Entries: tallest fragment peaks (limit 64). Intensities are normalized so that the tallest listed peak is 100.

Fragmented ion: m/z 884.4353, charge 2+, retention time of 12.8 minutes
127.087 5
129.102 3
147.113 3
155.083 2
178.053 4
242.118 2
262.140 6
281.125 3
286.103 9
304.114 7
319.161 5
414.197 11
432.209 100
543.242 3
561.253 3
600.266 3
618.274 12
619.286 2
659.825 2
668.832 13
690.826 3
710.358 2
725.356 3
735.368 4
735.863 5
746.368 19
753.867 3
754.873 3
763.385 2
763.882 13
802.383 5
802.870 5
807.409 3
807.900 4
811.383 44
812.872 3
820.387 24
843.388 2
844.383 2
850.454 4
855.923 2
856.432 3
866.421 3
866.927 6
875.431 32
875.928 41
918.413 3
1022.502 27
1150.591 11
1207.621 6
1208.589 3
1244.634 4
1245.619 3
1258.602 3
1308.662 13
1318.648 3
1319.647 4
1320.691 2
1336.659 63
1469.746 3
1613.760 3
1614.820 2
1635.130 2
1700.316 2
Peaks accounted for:
ion	m/z
y1 +K	147.11
y2 +D	262.14
y3 +G	319.16
y4 +P(ox)	432.21
y5 +E	561.25
y6 +G	618.27
y7 +K	746.37
y9 +GD	918.41
y12 +GIR	1244.63
y14 +PQ	1469.75
y14++	735.37
y15++ +G	763.88
y16++ +S	807.41
y17++ +P	855.92
b2 +GP	155.08
b3 +S	242.12
b9	850.45
b11 +GD	1022.50
b12 +K	1150.59
b13 +G	1207.62
b14 +E	1336.66
b14++	668.83
b15++ +P(ox)	725.36
b16++ +G	753.87
b17++ +D	811.38
y1-H2O	129.10
y4-H2O	414.20
y5-H2O	543.24
y6-H2O	600.27
y8-H2O	843.39
y15-H2O++	754.87
b4-H2O	281.13
b14-H2O	1318.65
b14-NH3	1319.65
b14-H2O++	659.83
b17-H2O++	802.38
b17-NH3++	802.87
a2	127.09
a14	1308.66
precursor-H2O++	875.43
precursor-NH3++	875.93
int. P(ox)GD	286.10
y14++ 13C	735.86
y17++ 13C	856.43
Likeliest peptide: GPSGPQGIRGDKGEP(ox)GDK
Chance of being right: 0.90
PTMs: oxidation on P15
Formula: C72H118N24O28
Calculated mass: 1766.8547 Da
Precursor error: +0.7 ppm
Explained intensity: 86%
Bond coverage: 13 of 17
Protein: Collagen alpha-2(I) chain (Col1a2, Q01149)
Neutral mass: 1766.856 Da

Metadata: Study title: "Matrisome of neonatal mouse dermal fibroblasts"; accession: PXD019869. This sample is of Mus musculus origin. Conditions of this sample: material: extracellular matrix deposited by neonatal dermal fibroblasts; genotype: wild type; extract: decellularized matrix, urea solubilized, deglycosylated, Lys-C/trypsin digest. Protein digestion was performed with trypsin. Spectrometer: LTQ Orbitrap Velos.